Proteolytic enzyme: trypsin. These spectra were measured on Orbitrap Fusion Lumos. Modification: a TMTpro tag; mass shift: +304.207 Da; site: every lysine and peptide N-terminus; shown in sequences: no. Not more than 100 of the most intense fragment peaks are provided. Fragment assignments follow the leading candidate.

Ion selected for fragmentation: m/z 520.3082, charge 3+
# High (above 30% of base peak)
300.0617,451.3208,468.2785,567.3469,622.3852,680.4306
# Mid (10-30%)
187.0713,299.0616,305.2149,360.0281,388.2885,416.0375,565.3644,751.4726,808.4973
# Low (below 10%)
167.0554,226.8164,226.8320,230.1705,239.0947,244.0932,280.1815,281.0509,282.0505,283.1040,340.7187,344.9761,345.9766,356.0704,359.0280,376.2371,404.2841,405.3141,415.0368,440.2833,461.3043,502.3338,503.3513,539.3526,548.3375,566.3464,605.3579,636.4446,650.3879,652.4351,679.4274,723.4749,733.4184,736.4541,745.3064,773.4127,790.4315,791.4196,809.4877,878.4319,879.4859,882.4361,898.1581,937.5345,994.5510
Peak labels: [(187.0713, "internal-GE"), (244.0932, "internal-GEG"), (305.2149, "whole tag"), (440.2833, "a1"), (451.3208, "y1"), (468.2785, "b1"), (539.3526, "a2"), (548.3375, "y2-NH3"), (565.3644, "y2"), (567.3469, "b2"), (605.3579, "y3-NH3"), (622.3852, "y3"), (652.4351, "a3"), (680.4306, "b3"), (723.4749, "a4"), (733.4184, "y4-H2O"), (751.4726, "b4"), (790.4315, "y5-H2O"), (791.4196, "y5-NH3"), (808.4973, "b5"), (879.4859, "y6"), (937.5345, "b6"), (994.5510, "b7")]
Matches:
1. YVLAGEGNK, probability 0.99
Chemical formula: C58[13C]14H117N13[15N]4O20
Theoretical neutral mass: 1557.9012 Da
Precursor mass error: +1.0 ppm
Backbone bonds with an ion: 8 of 8
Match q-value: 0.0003